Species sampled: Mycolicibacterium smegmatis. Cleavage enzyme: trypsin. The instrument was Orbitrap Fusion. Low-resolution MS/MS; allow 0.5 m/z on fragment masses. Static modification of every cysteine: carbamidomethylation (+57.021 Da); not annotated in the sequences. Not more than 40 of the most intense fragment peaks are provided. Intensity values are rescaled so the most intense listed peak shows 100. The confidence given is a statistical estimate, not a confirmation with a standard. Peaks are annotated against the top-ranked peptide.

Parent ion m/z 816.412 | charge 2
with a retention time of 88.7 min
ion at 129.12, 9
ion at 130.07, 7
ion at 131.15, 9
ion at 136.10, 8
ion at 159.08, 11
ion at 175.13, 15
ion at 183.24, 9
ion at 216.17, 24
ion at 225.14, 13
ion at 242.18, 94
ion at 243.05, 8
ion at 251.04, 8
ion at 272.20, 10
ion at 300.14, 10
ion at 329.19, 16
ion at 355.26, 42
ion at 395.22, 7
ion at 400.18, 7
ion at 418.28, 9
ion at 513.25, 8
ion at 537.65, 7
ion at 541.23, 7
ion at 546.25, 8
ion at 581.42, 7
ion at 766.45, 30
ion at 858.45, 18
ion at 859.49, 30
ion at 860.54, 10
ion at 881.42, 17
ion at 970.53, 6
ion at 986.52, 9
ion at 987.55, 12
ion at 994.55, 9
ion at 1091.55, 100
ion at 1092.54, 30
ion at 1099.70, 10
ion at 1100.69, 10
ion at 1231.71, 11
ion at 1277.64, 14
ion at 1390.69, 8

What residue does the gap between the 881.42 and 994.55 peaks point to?
Taking the difference yields 113.13, in agreement with leucine or isoleucine (L/I), residue mass 113.08.

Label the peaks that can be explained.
{"136.10": "imm Y", "159.08": "imm W", "175.13": "y1", "225.14": "b2-NH3", "242.18": "b2", "355.26": "b3", "395.22": "y3", "513.25": "a4", "541.23": "b4", "546.25": "y10^2", "581.42": "y5", "766.45": "y7", "881.42": "y8", "994.55": "y9", "1091.55": "y10", "1092.54": "y10 13C", "1277.64": "y11", "1390.69": "y12"}

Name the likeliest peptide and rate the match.
IQLWPIDANGEYGR
Estimated confidence: confident

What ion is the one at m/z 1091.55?
The signal at m/z 1091.55 corresponds to y10, namely the last 10 residues (PIDANGEYGR), charge 1+.

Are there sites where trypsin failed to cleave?
It has none.

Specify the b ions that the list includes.
b2, b3 and b4.